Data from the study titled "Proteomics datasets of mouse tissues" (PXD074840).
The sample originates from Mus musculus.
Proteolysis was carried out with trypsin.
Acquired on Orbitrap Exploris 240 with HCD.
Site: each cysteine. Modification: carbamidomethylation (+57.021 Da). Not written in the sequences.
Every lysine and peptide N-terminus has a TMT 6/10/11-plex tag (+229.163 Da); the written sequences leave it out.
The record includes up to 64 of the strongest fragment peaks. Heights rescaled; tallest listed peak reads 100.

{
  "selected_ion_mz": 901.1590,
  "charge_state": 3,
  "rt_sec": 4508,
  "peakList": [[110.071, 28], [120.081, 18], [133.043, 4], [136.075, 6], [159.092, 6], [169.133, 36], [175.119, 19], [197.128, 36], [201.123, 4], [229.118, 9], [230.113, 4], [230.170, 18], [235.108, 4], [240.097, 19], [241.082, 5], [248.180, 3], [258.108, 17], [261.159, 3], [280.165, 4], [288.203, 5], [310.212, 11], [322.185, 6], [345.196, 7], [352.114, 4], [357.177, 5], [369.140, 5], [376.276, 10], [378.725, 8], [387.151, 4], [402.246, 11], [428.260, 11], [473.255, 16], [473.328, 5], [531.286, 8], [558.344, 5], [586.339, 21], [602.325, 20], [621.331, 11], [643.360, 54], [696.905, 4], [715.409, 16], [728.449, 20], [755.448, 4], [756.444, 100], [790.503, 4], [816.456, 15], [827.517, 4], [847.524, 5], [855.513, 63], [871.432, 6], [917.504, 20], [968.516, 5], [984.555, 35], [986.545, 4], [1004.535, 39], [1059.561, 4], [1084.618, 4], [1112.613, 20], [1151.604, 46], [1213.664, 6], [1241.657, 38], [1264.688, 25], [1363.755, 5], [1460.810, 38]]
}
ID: DQIGIVEQEPVLFSTTIAENIR (prob. 99%)
Mods: only the fixed ones
Error: +0.5 ppm
From protein: Bile salt export pump (Abcb11, Q9QY30)
Peaks accounted for:
- b5, 756.444
- b6, 855.513
- b4, 643.360
- y10, 1151.604
- y9, 1004.535
- b9, 1241.657
- y13, 1460.810
- internal PV-CO, 169.133
- internal PV, 197.128
- b7, 984.555
- y11, 1264.688
- b3, 586.339
- y8, 917.504
- y5, 602.325
- a5, 728.449
- b8, 1112.613
- internal EQ-H2O, 240.097
- y1, 175.119
- imm. F, 120.081
- intact tag, 230.170
- internal EQ, 258.108
- b2, 473.255
- y6, 715.409
- y7, 816.456
- internal PVL, 310.212
- y3, 402.246
- internal VE, 229.118
- y4, 531.286
- b1, 345.196
- a9, 1213.664
- internal EQE-H2O, 369.140
- a3, 558.344
- y12, 1363.755
- internal VEQ, 357.177
- y2, 288.203
- internal EQE, 387.151
- a6, 827.517
- internal VE-CO, 201.123
- a8, 1084.618
- internal FS, 235.108
- internal EQ-CO, 230.113
- internal LF, 261.159